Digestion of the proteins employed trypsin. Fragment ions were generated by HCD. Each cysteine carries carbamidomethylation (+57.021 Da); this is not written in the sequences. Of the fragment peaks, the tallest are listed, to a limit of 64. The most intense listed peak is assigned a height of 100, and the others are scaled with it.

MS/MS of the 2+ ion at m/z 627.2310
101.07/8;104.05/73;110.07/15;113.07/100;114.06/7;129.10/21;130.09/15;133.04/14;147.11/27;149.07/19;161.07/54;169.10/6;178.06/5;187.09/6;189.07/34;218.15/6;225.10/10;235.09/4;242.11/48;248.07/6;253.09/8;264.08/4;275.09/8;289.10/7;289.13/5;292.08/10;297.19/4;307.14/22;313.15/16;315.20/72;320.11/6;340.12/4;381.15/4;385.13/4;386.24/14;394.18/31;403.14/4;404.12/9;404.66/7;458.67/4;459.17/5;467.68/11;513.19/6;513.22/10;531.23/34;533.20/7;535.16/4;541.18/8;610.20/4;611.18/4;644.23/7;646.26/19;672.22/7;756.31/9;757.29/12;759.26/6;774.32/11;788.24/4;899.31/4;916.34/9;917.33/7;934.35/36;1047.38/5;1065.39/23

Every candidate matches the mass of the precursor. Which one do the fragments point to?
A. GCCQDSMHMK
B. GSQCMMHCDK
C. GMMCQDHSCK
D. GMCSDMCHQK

C
Count the b and y ions that match: 1 for A, 1 for B, 12 for C and 4 for D.

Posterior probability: 0.99
Marked peaks: 101.07 = imm Q, 104.05 = imm M, 110.07 = imm H, 129.10 = y1-H2O, 130.09 = y1-NH3, 133.04 = imm C(cam), 147.11 = y1, 161.07 = a2, 189.07 = b2, 225.10 = internal HS, 248.07 = internal SC, 253.09 = internal DH, 264.08 = internal MC-CO, 289.10 = internal CQ, 289.13 = y2-H2O, 292.08 = internal MC, 307.14 = y2, 320.11 = b3, 340.12 = internal DHS, 381.15 = internal QDH, 385.13 = internal HSC, 394.18 = y3, 404.12 = internal CQD, 458.67 = y7-H2O 2+, 459.17 = y7-NH3 2+, 467.68 = y7 2+, 513.22 = y4-H2O, 531.23 = y4, 533.20 = y8 2+, 535.16 = internal MCQD, 541.18 = internal CQDH, 646.26 = y5, 756.31 = y6-H2O, 757.29 = y6-NH3, 774.32 = y6, 916.34 = y7-H2O, 917.33 = y7-NH3, 934.35 = y7, 1047.38 = y8-H2O, 1065.39 = y8